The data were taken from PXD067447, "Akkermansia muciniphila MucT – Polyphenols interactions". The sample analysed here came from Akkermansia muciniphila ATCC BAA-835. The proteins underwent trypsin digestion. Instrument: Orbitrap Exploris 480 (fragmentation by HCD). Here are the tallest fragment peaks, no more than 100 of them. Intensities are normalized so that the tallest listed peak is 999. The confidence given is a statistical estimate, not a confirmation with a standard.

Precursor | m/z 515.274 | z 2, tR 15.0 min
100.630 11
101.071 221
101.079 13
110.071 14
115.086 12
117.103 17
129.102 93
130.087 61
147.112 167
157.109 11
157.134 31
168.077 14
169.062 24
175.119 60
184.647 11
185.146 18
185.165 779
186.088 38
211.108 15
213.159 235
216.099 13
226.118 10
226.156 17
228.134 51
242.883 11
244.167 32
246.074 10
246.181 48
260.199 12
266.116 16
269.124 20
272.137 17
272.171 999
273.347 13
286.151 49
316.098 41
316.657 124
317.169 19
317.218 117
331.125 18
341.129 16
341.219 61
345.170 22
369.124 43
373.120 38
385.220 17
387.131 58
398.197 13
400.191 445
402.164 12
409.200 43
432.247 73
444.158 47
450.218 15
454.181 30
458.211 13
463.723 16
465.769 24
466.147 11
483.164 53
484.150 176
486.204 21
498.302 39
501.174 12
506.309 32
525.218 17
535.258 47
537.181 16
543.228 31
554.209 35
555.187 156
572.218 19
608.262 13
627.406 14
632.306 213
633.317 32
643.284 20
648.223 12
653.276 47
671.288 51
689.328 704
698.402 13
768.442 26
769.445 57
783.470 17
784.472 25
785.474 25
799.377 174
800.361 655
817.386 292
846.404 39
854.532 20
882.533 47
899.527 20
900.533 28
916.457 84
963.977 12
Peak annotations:
147.11 → y1 +K
246.18 → y2 +V
317.22 → y3 +A
432.25 → y4 +D
535.26 → y5 +C
632.31 → y6 +P
316.66 → y6²⁺
689.33 → y7 +G
345.17 → y7²⁺
817.39 → y8 +Q
409.20 → y8²⁺
916.46 → y9 +V
213.16 → b2 +LV
341.22 → b3 +Q
129.10 → y1-H2O
130.09 → y1-NH3
799.38 → y8-H2O
800.36 → y8-NH3
400.19 → y8-H2O²⁺
450.22 → y9-NH3²⁺
185.17 → a2
186.09 → int. QG
228.13 → int. VQ
316.10 → int. PCD
373.12 → int. GPCD
387.13 → int. PCDA
486.20 → int. PCDAV
101.07 → immonium Q
First choice: LVQGPCDAVK
Chance of being right: 99%
Lower-ranked matches: nothing close
Explained intensity: 63%; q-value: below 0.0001; Observed mass: 1028.533 Da